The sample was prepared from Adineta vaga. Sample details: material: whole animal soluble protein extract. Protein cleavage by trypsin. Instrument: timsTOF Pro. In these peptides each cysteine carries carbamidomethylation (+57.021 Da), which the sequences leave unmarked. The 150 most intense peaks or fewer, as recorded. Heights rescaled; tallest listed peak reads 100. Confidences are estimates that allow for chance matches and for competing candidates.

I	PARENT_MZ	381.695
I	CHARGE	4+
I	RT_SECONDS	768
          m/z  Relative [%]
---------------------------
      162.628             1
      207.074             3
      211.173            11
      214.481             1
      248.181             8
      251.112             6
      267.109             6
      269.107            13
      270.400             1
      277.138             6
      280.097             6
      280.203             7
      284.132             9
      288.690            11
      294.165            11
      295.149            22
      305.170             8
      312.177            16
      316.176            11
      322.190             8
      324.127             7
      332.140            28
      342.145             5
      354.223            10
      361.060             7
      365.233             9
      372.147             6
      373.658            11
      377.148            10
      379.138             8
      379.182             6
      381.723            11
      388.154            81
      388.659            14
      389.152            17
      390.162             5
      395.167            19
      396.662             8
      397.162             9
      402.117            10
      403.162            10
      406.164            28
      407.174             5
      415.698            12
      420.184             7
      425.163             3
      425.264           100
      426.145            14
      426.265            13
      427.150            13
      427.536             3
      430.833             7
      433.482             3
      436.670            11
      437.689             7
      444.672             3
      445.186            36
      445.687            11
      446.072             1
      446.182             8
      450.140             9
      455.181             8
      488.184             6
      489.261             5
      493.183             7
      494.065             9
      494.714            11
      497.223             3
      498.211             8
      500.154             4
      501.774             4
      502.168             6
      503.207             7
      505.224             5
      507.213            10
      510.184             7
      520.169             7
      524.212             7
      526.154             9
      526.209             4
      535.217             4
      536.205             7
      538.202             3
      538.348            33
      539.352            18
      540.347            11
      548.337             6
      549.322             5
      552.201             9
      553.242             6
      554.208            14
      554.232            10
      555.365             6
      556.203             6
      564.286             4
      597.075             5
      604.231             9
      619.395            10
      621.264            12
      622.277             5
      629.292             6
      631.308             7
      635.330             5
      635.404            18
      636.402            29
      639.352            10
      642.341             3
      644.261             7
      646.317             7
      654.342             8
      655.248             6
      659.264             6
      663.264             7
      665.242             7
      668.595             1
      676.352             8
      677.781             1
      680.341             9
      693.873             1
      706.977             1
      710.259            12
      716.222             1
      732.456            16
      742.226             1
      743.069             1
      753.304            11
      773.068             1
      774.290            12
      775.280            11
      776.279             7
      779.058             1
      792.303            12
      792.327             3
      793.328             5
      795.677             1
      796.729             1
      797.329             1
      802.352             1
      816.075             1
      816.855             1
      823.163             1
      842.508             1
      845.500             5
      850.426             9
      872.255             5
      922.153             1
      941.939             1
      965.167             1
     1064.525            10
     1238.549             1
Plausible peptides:
1) HMHEQEPPIIHR (confidence 99%)
Modified residues: none
Matched intensity: 41%
Order taken from the database: H1-M2, H11-R12
Explained peaks:
y2: 312.177
y3: 425.264
y4: 538.348
y5: 635.404
y6: 732.456
b2: 269.107
b3: 406.164
b4: 535.217
b5: 663.264
b5++: 332.140
b6: 792.303
b6++: 396.662
b7++: 445.186
y2-NH3: 295.149
b3-H2O: 388.154
b6-H2O: 774.290
b6-NH3: 775.280
b7-NH3++: 436.670
a4: 507.213
internal-HEQ: 395.167
internal-HEQE: 524.212
internal-MHEQ: 526.209
y3 isotope: 426.265
b7++ isotope: 445.687
y4 isotope: 539.352
b6-NH3 isotope: 776.279